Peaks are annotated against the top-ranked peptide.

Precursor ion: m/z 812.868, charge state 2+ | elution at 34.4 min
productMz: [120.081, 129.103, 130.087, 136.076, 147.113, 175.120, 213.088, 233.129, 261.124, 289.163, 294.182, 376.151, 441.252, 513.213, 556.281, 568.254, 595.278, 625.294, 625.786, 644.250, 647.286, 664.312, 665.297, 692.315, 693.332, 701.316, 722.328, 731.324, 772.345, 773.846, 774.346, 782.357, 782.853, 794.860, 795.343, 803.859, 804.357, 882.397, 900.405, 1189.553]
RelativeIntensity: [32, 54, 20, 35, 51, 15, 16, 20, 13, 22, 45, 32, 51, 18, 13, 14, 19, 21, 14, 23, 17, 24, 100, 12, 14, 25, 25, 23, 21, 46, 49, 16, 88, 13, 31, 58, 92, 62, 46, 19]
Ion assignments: no ion series assigned
Matches: no reliable match

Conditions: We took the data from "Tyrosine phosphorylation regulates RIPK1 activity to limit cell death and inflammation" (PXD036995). The sample is from Homo sapiens. The sample: strain: HEK293T; material: cells; genotype: overexpression of Flag-tagged human RIPK1; treatment: anti-Flag pull-down of Flag-RIPK1; extract: anti-Flag immunoprecipitate, in-gel tryptic digest. Enzyme: trypsin. Instrument: Orbitrap Fusion; fragmentation: HCD.